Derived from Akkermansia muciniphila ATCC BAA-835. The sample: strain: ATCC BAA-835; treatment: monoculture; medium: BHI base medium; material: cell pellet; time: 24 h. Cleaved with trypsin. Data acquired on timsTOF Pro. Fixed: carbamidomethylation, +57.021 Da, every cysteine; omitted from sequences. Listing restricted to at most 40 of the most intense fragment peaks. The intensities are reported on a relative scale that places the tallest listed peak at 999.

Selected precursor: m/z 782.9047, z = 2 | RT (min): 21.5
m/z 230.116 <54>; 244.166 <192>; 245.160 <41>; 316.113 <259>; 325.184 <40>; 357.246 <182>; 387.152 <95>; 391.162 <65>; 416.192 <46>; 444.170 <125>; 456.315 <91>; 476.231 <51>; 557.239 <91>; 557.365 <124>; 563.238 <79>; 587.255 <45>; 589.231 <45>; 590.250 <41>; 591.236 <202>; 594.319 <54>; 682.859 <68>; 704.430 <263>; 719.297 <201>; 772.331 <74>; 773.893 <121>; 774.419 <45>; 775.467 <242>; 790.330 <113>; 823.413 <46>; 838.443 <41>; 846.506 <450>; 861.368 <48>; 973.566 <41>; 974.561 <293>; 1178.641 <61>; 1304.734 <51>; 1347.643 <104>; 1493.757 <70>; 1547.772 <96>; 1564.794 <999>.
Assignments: 1564.794 p; 846.506 y8; 974.561 y9; 704.430 y6; 316.113 b3; 775.467 y7; 591.236 b6; 719.297 b7; 244.166 y2; 357.246 y3; 444.170 b5; 557.365 y5; 773.893 p-H2O^2; 790.330 b8; 387.152 b4; 456.315 y4; 772.331 b8-H2O; 1493.757 y14; 682.859 y13^2; 391.162 int DAGF; 1178.641 y11; 861.368 b9
Ranked matches:
1. AEDAGFQAAFTVIPK - very strong
Chemical formula: C72H109N17O22 | Mass error: +1.0 ppm | Backbone bonds with an ion: 13 of 14 | Species: Akkermansia muciniphila | Stretches of unproven order: P14-K15